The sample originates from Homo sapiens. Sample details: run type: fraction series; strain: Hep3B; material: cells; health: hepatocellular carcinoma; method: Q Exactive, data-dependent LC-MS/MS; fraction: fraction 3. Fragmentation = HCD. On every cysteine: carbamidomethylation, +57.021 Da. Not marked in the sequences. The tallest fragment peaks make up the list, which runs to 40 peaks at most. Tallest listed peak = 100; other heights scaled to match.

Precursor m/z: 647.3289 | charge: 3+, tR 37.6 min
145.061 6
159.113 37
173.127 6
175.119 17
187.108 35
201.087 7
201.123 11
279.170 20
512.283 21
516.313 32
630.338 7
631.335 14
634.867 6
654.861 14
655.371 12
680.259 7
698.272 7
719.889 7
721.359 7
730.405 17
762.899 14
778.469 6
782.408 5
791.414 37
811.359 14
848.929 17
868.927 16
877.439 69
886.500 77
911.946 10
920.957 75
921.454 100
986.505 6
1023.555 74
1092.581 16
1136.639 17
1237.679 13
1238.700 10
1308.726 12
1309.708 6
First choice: VSGDGSEATLHGVVDELVR
Est. probability: 99%
Molecular formula: C81H134N24O31
Precursor mass error: +0.1 ppm
Share of listed intensity explained: 83%
Bonds covered: 14 of 18
Organism: Homo sapiens
Precursor neutral mass: 1938.965 Da
Residues whose order the peaks leave open: S6-E7, G12-V13, E16-V18
What each peak is: 145.061 -> internal-SG, 159.113 -> a2, 175.119 -> y1, 187.108 -> b2, 201.087 -> internal-EA, 512.283 -> y9(2+), 516.313 -> y4, 631.335 -> y5, 654.861 -> y12(2+), 730.405 -> y6, 762.899 -> y14(2+), 782.408 -> y15-H2O(2+), 791.414 -> y15(2+), 848.929 -> y16(2+), 868.927 -> y17-NH3(2+), 877.439 -> y17(2+), 886.500 -> y8, 911.946 -> y18-H2O(2+), 920.957 -> y18(2+), 921.454 -> y18(2+) 13C, 1023.555 -> y9, 1136.639 -> y10, 1237.679 -> y11, 1308.726 -> y12